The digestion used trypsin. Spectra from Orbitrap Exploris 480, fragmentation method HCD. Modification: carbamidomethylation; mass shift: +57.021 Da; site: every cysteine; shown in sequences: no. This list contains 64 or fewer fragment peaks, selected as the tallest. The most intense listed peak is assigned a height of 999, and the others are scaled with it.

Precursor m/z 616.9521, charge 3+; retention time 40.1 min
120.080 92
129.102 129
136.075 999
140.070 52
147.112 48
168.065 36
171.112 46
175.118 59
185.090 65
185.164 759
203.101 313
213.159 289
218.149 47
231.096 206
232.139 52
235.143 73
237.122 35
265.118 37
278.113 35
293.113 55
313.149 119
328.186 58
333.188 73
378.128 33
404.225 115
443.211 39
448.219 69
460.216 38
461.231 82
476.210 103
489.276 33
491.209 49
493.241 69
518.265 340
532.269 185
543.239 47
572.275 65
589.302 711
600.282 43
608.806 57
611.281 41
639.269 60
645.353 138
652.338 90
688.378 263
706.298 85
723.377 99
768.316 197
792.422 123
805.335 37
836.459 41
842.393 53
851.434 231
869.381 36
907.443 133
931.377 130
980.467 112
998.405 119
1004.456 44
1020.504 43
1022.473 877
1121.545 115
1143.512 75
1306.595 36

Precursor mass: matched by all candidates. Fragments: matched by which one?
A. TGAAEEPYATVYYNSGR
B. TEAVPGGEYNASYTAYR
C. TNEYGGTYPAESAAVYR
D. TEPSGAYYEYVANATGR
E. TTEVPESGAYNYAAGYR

The answer is D, TEPSGAYYEYVANATGR. Compare the matched b and y ions: 2 for A, 2 for B, 1 for C, 15 for D and 2 for E.

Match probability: 99%
Peak assignments:
136.075	imm. Y
171.112	internal VA
175.118	y1
185.090	internal PS
203.101	a2
231.096	b2
232.139	y2
265.118	internal YE-CO
293.113	internal YE
313.149	internal PSGA
333.188	y3
404.225	y4
448.219	internal YVAN
476.210	internal PSGAY
518.265	y5
543.239	b6
572.275	y10++
589.302	y6
611.281	precursor-NH3+++
688.378	y7
706.298	b7
851.434	y8
980.467	y9
998.405	b9
1306.595	y11